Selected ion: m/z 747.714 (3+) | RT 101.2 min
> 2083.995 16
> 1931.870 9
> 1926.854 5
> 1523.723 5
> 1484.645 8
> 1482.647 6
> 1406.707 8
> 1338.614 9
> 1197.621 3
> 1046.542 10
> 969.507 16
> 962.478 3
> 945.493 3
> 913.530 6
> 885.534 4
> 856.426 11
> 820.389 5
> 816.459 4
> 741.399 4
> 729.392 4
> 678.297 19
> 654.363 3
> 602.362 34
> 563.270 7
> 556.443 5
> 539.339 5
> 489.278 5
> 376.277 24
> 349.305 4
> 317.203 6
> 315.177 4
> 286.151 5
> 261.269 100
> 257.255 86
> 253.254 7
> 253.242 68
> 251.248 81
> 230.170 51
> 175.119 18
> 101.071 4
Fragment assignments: 175.119 y1, 489.278 y4, 602.362 y5, 816.459 y7, 945.493 y8, 1046.542 y9, 317.203 b1, 563.270 b3, 678.297 b4, 820.389 b10(2+), 286.151 y2-NH3, 101.071 immonium Q, 230.170 intact tag
Shortlist:
- [+229.1629]-SMDDC[+57.0215]K[+229.1629]TEVDLSVQR - 99%
PTMs: a TMT 6/10/11-plex tag on the N-terminus, carbamidomethylation on C5 and a TMT 6/10/11-plex tag on K6
Monoisotopic mass: 2240.1183 Da
Share of listed intensity explained: 25%
Bonds covered: 9 of 14
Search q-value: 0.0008
Protein match: Aldehyde dehydrogenase (NAD+) (MGAL_10B059249, A0A8B6EPI5)
Protein positions: 634-648
Species: Mytilus galloprovincialis
Precursor neutral mass: 2240.120 Da

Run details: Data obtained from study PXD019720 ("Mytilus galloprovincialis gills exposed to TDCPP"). The origin of the sample is Mytilus galloprovincialis. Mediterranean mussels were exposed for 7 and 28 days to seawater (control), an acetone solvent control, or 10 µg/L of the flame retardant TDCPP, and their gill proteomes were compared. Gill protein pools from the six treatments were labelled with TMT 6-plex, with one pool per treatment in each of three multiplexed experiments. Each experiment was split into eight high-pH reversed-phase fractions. Digestion enzyme: trypsin. Data were collected on LTQ Orbitrap Elite.